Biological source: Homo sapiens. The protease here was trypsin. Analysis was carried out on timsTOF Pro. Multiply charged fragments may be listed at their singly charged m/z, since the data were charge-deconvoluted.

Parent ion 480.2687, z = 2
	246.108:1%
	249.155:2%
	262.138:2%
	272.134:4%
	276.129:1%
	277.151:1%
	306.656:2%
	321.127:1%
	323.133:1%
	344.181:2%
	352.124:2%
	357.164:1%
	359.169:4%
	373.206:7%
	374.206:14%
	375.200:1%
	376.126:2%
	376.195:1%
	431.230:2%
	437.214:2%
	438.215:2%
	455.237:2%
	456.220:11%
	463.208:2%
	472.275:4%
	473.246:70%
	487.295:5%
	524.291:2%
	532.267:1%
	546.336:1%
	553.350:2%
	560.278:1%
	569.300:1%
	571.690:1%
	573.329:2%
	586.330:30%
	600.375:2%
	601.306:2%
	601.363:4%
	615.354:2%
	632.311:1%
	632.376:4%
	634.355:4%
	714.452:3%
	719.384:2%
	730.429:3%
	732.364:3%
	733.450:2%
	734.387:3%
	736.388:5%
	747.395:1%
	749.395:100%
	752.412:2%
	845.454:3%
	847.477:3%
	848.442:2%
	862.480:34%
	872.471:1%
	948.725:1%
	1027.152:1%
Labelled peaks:
- y3, 376.20
- y4, 473.25
- y5, 586.33
- y6, 749.40
- y6++, 375.20
- y7, 862.48
- b3, 374.21
- b4, 487.30
- y2-NH3, 272.13
- y3-NH3, 359.17
- y4-H2O, 455.24
- y4-NH3, 456.22
- y5-NH3, 569.30
- y6-NH3, 732.36
- y7-NH3, 845.45
Peptide: PLYIPSNR
Confidence: firm
Elemental formula: C44H70N12O12; Bonds covered: 5 of 7; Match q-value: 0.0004; From protein: Glucosidase 2 subunit beta (PRKCSH, P14314); Location: 84-91; Taxon: Homo sapiens; Order not shown by the fragments: S6-R8